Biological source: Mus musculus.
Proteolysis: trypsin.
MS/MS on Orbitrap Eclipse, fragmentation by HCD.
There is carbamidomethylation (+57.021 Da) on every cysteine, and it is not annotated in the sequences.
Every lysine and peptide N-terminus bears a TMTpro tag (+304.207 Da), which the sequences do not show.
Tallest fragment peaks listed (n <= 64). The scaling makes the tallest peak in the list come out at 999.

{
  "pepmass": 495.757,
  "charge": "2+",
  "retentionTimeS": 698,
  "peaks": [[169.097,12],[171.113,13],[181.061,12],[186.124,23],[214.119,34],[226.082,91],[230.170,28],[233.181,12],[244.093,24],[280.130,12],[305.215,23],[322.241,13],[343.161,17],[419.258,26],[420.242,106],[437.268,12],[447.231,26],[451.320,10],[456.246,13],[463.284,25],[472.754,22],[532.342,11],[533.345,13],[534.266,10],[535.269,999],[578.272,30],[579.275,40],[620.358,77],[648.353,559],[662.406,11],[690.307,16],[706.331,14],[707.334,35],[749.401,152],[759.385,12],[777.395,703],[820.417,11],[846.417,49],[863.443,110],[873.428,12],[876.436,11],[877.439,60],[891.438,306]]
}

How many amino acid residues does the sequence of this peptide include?
The peptide has 7 residues.

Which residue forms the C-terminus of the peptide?
Valine, written V.

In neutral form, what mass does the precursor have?
989.499 Da, calculated as (m/z − 1.00728) × 2.

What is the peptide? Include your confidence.
DDGSPPV - probable

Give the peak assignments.
305.215,whole tag
420.242,b1
456.246,y5
535.269,b2
873.428,b6

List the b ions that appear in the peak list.
b1, b2 and b6.